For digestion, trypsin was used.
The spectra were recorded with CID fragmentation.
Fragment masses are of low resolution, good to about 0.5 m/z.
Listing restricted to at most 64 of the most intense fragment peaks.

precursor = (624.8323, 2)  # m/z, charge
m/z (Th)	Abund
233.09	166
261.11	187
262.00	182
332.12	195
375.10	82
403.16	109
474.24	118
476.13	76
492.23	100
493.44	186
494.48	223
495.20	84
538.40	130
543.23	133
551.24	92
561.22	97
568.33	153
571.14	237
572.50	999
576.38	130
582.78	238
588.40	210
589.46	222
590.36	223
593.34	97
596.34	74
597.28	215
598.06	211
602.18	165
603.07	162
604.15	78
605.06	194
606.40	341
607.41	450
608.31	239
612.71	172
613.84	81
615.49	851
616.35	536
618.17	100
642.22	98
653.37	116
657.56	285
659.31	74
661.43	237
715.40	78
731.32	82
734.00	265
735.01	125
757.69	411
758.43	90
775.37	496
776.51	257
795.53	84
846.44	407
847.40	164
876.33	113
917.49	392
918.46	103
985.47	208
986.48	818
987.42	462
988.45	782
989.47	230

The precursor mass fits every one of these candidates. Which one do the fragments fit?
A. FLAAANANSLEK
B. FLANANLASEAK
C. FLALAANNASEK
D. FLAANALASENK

Candidate A.

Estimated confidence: 99%
Peaks accounted for: a2 (233.09), b2 (261.11), b3 (332.12), b4 (403.16), b5 (474.24), y4 (476.13), b6 (588.40), y5 (590.36), precursor-H2O 2+ (615.49), b7 (659.31), y6 (661.43), y7-NH3 (758.43), y7 (775.37), y7 iso1 (776.51), y8 (846.44), y8 iso1 (847.40), y9 (917.49), y9 iso1 (918.46), y10 (988.45), y10 iso1 (989.47)